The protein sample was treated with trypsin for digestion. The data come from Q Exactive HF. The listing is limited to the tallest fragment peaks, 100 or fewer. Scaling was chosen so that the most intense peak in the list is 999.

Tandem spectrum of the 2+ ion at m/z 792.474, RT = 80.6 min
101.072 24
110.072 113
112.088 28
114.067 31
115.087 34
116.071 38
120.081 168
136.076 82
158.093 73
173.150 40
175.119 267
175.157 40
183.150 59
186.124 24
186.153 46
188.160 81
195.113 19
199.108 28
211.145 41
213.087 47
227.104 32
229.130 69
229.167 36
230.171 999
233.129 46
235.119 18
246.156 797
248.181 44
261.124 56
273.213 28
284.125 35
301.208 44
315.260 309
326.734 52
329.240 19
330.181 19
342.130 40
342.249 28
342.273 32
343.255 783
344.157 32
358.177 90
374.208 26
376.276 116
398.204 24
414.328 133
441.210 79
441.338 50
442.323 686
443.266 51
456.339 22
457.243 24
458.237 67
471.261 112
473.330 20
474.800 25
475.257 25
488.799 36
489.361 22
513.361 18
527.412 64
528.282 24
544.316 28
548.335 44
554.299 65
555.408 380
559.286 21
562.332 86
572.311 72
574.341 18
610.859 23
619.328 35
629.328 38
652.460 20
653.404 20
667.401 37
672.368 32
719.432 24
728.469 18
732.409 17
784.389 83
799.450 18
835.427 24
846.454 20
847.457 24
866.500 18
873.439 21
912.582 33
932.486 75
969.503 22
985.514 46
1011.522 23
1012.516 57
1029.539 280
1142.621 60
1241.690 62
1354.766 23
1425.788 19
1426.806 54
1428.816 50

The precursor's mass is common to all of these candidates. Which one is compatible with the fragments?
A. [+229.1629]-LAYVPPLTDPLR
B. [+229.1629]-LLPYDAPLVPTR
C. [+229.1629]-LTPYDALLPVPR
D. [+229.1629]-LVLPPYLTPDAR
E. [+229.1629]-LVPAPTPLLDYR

Final answer: D, [+229.1629]-LVLPPYLTPDAR. Totals of matched b and y ions: 3 for A, 4 for B, 3 for C, 15 for D and 5 for E.

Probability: 99%
Explained peaks: 112.088 -> imm R-NH3; 136.076 -> imm Y; 158.093 -> y1-NH3; 175.119 -> y1; 183.150 -> internal LP-CO; 195.113 -> internal PP; 199.108 -> internal TP; 211.145 -> internal LP; 213.087 -> internal PD; 229.130 -> y2-NH3; 230.171 -> tag ion; 233.129 -> internal PY-CO; 246.156 -> y2; 261.124 -> internal PY; 284.125 -> internal PDA; 315.260 -> a1; 343.255 -> b1; 344.157 -> y3-NH3; 358.177 -> internal PPY; 374.208 -> internal PYL; 414.328 -> a2; 441.210 -> y4-NH3; 442.323 -> b2; 458.237 -> y4; 471.261 -> internal LPPY; 475.257 -> internal PYLT; 527.412 -> a3; 555.408 -> b3; 559.286 -> y5; 572.311 -> internal PPYLT; 652.460 -> b4; 672.368 -> y6; 835.427 -> y7; 912.582 -> b6; 932.486 -> y8; 1011.522 -> y9-H2O; 1012.516 -> y9-NH3; 1029.539 -> y9; 1142.621 -> y10; 1241.690 -> y11